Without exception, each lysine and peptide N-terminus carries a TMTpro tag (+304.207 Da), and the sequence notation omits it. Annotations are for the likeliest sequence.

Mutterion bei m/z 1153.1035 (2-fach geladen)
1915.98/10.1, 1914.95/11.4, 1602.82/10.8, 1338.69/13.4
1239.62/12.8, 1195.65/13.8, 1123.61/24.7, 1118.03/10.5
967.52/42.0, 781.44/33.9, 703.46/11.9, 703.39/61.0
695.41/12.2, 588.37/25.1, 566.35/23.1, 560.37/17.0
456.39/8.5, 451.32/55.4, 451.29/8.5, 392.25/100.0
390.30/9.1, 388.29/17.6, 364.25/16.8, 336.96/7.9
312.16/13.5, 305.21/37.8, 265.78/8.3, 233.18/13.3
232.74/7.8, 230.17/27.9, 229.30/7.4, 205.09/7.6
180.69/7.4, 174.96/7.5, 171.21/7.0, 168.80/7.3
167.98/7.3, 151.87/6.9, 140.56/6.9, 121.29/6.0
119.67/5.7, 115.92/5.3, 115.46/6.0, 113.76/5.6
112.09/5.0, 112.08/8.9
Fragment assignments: 451.32 [y1], 566.35 [y2], 781.44 [y4], 967.52 [y5], 1123.61 [y7], 1602.82 [y12], 392.25 [b1], 588.37 [b3], 703.39 [b4], 1239.62 [b10], 1338.69 [b11], 364.25 [a1], 560.37 [a3], 312.16 [internal-PVD], 305.21 [intact tag]
Rank 1: SPVDYGTSAGVWSQDK
ID confidence: 0.99
Alternatives: -
PTMs: only the fixed ones; Chemical formula: C90[13C]14H159N21[15N]4O33; Mass error: +1.8 ppm; Share of listed intensity explained: 63%; From protein: YTH domain-containing family protein 1 (Ythdf1, P59326); Protein's organism: Mus musculus; Order not fixed by the main ion series: P2-V3, Y5-A9, S13-Q14

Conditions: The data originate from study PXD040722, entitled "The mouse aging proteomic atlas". Source species: Mus musculus. Tissue pulverised in liquid nitrogen; whole-tissue lysate in Laemmli buffer or low-soluble fraction after SDS/water washes; S-Trap trypsin digestion, TMT16plex labelling, high-pH RP fractionation; nano-LC C18 on Orbitrap Fusion Lumos, positive DDA. The sample: strain: C57BL/6J; genotype: wild type; mixed in run: ages 6, 15, 24 and 30 months. The protein sample was treated with trypsin for digestion. The peptides were measured on Orbitrap Fusion Lumos.